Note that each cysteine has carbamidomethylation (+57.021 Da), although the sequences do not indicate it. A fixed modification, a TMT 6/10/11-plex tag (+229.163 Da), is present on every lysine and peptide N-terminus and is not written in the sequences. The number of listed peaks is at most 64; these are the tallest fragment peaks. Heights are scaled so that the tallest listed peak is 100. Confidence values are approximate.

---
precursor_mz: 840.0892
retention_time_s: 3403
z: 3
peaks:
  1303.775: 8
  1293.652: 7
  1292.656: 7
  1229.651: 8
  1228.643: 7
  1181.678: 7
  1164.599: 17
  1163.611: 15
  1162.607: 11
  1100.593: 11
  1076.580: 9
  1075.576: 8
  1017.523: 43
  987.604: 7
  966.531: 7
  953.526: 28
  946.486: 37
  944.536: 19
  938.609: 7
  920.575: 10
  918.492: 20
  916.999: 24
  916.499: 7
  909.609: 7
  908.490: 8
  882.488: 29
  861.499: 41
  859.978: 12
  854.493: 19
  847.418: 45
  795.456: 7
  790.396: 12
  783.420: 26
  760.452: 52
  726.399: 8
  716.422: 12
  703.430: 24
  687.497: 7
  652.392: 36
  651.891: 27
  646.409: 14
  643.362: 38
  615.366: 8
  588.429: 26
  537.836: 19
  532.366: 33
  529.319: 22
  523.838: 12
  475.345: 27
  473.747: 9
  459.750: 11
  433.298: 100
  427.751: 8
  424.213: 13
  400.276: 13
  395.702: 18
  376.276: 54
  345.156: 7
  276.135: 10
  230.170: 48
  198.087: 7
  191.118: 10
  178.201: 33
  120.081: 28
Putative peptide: GLENM[+15.9949]GVAFQSMM[+15.9949]TGGNVGK (tentative); else GLENM[+15.9949]GVAFQSM[+15.9949]MTGGNVGK (tentative)
Organism: Mus musculus
Peaks accounted for (top candidate): imm F (120.081); whole tag (230.170); internal FQ (276.135); y1 (376.276); b2 (400.276); y2 (433.298); b3 (529.319); y3 (532.366); a4 (615.366); b4 (643.362); y4 (646.409); y5 (703.430); b5-CH4SO (726.399); y6 (760.452); b6-CH4SO (783.420); b5 (790.396); b6 (847.418); y7 (861.499); b7-CH4SO (882.488); a7 (918.492); y8-CH4SO (944.536); b7 (946.486); b8-CH4SO (953.526); b8 (1017.523); y9-CH4SO (1075.576); y9-CH4SO+i (1076.580); b9-CH4SO (1100.593); y10-CH4SO (1162.607); y10-CH4SO+i (1163.611); b9 (1164.599); b10 (1292.656); b10+i (1293.652)

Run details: The sample under study is from Mus musculus. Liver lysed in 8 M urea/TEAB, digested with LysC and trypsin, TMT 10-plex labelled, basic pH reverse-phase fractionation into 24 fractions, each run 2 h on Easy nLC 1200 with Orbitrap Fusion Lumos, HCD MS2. Sample details: run type: fraction series; material: liver; genotype: Hlcs floxed; time: 24 h fasted; tmt mix: eGFP-injected control and iCre-injected Hlcs liver knockout; fraction: 5. Proteins were proteolysed with trypsin. Instrument: Orbitrap Fusion Lumos, HCD.